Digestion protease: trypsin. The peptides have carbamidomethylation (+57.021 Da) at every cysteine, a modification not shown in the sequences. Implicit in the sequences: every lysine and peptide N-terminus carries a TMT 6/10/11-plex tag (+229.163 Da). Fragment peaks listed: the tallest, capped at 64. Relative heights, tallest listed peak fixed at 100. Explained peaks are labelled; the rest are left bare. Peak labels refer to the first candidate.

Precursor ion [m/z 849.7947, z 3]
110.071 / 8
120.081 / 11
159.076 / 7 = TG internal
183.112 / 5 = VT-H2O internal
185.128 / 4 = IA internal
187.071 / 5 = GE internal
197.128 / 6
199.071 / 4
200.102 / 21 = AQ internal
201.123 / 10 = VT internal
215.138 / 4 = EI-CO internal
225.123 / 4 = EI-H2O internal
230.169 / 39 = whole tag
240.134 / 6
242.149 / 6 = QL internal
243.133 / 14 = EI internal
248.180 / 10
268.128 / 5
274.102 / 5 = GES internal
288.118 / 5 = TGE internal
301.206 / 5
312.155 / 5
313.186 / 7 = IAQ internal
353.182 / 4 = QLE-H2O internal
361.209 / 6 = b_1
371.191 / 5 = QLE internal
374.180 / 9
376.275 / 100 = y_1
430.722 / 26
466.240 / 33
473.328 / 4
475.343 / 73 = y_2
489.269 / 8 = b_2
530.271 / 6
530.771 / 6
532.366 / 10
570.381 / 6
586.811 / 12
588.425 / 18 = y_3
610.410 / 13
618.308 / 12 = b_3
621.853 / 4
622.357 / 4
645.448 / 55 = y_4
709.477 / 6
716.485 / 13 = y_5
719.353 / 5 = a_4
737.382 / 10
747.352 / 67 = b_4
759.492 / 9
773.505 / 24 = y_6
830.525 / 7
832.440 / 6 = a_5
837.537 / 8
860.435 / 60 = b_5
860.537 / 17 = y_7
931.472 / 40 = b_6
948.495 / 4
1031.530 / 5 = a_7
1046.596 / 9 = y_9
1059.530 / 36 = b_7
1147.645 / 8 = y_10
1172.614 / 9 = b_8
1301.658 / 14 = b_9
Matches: {"MQEEIAQLEVTGESGAGLVK": "99%"}
Mods: only the fixed ones
Elemental formula: C104[13C]8H189N25[15N]2O37S
Backbone bonds with an ion: 18 of 19
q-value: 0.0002
Residues whose order the peaks leave open: G12-E13